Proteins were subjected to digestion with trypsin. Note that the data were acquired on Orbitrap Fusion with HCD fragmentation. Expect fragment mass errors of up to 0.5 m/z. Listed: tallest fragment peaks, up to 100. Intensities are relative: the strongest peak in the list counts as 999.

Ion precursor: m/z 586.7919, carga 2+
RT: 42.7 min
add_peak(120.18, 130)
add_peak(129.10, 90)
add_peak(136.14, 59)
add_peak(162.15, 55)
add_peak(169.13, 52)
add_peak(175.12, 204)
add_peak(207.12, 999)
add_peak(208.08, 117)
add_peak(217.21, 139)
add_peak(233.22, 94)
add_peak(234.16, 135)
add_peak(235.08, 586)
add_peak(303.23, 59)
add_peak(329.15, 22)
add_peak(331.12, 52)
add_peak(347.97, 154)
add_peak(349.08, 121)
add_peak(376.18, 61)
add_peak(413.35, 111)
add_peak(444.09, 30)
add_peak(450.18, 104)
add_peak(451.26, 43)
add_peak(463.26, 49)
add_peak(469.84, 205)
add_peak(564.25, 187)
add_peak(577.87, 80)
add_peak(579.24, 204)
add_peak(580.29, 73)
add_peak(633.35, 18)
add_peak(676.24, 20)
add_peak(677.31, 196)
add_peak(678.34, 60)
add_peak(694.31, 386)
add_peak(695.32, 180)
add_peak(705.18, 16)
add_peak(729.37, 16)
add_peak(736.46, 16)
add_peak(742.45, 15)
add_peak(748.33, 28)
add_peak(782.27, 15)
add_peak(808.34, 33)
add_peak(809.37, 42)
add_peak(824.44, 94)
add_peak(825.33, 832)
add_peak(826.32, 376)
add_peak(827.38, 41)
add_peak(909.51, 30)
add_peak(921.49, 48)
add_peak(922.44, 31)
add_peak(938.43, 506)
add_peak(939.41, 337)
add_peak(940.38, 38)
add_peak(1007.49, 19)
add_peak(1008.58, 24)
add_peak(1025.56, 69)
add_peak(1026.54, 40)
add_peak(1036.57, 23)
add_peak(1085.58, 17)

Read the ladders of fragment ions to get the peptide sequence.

The neutral mass of the precursor (m/z 586.7919, 2+) is 1171.569 Da.

y series read C-terminus first; origin at water plus a proton (19.018):
y1 175.12: +156.10 = R
y2 303.23: +128.11 = K/Q
y3 450.18: +146.95 = F
y4 579.24: +129.06 = E
y5 694.31: +115.07 = D
y6 825.33: +131.02 = M
y7 938.43: +113.10 = L/I
Beyond the last y ion, up to the whole peptide (MH+): 234.15 = unidentified residues

These steps get as far as [234.15 Da]LMDEF(K/Q)R, leaving the gaps open. I and L are not distinguished.

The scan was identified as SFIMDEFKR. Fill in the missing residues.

234.15 = SF (calculated 234.100)
The peptide's calculated mass is 1171.570 Da.

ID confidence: 99%
Explained peaks: Imm-F 120.18, y1 175.12, a2 207.12, b2 235.08, y2 303.23, b3-NH3 331.12, y5^2 or b3 347.97, y6^2 413.35, y3 450.18, y7^2 469.84, precursor-H2O^2 577.87, y4 579.24, y4 13C 580.29, y5-H2O 676.24, y5-NH3 677.31, y5-NH3 13C 678.34, y5 694.31, y5 13C 695.32, b6-H2O 705.18, y6-NH3 808.34, y6 825.33, y6 13C 826.32, y7-NH3 921.49, y7-NH3 13C 922.44, y7 938.43, y7 13C 939.41